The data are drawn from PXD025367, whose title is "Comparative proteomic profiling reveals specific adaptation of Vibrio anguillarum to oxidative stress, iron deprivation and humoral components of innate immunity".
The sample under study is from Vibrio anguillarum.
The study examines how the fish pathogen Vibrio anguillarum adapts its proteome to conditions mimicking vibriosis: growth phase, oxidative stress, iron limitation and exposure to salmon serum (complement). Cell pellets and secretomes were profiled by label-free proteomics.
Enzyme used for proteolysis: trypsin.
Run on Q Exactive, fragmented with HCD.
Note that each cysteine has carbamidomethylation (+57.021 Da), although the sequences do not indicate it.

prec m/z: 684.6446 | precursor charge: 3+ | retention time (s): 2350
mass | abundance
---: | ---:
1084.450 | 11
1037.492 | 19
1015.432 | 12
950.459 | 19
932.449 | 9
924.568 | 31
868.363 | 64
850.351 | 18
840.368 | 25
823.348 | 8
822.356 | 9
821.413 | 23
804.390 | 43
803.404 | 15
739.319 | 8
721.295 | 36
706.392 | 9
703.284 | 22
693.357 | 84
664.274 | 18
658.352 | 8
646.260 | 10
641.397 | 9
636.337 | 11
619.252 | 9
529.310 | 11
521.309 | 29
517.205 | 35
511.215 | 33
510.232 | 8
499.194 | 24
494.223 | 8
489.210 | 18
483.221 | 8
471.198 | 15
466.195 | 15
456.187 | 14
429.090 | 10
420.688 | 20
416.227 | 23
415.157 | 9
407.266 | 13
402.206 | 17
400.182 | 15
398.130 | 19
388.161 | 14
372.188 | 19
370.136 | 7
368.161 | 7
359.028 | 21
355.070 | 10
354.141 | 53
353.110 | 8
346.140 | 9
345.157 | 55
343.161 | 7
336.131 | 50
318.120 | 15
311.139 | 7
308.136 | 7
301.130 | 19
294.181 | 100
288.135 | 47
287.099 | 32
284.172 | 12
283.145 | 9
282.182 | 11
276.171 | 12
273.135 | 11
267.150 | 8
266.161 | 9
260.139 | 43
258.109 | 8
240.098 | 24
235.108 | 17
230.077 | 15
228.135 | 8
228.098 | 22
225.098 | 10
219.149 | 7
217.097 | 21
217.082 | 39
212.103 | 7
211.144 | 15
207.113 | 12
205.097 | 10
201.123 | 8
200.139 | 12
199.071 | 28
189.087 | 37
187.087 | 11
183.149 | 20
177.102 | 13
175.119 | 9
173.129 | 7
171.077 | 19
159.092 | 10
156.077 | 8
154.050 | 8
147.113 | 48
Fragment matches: 147.113 (y1), 177.102 (internal-FG-CO), 189.087 (a2), 199.071 (b2-H2O), 200.139 (internal-NI-CO), 205.097 (internal-FG), 207.113 (internal-FS-CO), 217.082 (b2), 217.097 (internal-FS-H2O), 225.098 (internal-SH), 228.135 (internal-NI), 230.077 (internal-DN), 235.108 (internal-FS), 240.098 (internal-EQ-H2O), 258.109 (internal-EQ), 273.135 (internal-HY-CO), 276.171 (y2-H2O), 283.145 (internal-YF-CO), 287.099 (internal-GDN), 294.181 (y2), 301.130 (internal-HY), 311.139 (internal-YF), 336.131 (b3-H2O), 343.161 (internal-DNI), 354.141 (b3), 368.161 (internal-YFG), 388.161 (internal-SHY), 400.182 (internal-GDNI), 402.206 (y7-H2O^2), 407.266 (y3), 415.157 (internal-QGDN), 489.210 (a4), 499.194 (b4-H2O), 517.205 (b4), 521.309 (y4), 636.337 (y5), 646.260 (b5-H2O), 664.274 (b5), 693.357 (y6), 703.284 (b6-H2O), 721.295 (b6), 803.404 (y7-H2O), 804.390 (y7-NH3), 821.413 (y7), 840.368 (a7), 850.351 (b7-H2O), 868.363 (b7), 932.449 (y8-H2O), 950.459 (y8), 1015.432 (b8), 1037.492 (y9), 1084.450 (b9-H2O)
First choice: ESHYFGFFSEQGDNIFK, confident, 99%
PTMs: none | Formula: C96H126N22O29 | Theoretical neutral mass: 2050.9061 Da | Bonds covered: 15 of 16 | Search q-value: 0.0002 | Taxon: Vibrio anguillarum | Measured neutral mass: 2050.912 Da